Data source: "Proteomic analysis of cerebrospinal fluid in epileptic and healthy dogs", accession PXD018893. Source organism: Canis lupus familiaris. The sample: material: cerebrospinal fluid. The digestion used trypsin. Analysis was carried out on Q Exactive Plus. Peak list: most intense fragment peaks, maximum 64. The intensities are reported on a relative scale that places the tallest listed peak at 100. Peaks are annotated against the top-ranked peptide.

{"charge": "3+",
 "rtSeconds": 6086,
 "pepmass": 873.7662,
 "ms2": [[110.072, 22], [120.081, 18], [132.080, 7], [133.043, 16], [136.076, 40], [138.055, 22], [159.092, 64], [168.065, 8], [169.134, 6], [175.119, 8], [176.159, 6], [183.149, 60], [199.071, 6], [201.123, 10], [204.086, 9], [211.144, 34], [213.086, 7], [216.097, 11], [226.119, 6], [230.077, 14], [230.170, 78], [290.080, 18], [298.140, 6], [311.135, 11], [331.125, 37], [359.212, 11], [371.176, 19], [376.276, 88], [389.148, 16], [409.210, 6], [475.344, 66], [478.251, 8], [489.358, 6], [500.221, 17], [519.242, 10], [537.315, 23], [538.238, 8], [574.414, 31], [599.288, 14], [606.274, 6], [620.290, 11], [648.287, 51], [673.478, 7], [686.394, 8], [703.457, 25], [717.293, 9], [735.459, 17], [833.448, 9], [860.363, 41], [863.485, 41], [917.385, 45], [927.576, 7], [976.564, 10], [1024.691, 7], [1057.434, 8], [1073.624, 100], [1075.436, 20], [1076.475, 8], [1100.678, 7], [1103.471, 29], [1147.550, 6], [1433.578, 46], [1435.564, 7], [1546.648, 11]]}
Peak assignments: [(1073.624, "y7"), (376.276, "y1"), (230.170, "cleaved tag"), (475.344, "y2"), (159.092, "immonium W"), (183.149, "internal IP-CO"), (648.287, "b3"), (1433.578, "b10"), (917.385, "b6"), (863.485, "y5"), (860.363, "b5"), (331.125, "internal TND"), (211.144, "internal IP"), (574.414, "y3"), (1103.471, "b7"), (703.457, "y4"), (537.315, "y7++"), (371.176, "internal PIC(cam)"), (290.080, "internal C(cam)E"), (500.221, "internal PIC(cam)E"), (133.043, "immonium C(cam)"), (389.148, "internal C(cam)EV"), (599.288, "internal PIC(cam)EV"), (230.077, "internal ND"), (620.290, "a3"), (1546.648, "b11"), (359.212, "b1"), (216.097, "internal TN"), (519.242, "b2"), (976.564, "y6"), (213.086, "internal PD")]
Top candidate: (tmt)-EC(cam)EPDGWTNDIPIC(cam)EVVK(tmt)
Assignment confidence: confident, 99%
Runners-up: n/a
Modified residues: a TMT 6/10/11-plex tag on the N-terminus, carbamidomethylation on C2, carbamidomethylation on C14 and a TMT 6/10/11-plex tag on K18
Molecular formula: C108[13C]8H181N25[15N]2O37S2
Precursor mass error: +0.2 ppm
Bond coverage: 14 of 17
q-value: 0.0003
Protein's organism: Canis lupus
Residues whose order the peaks leave open: P4-D5, T8-D10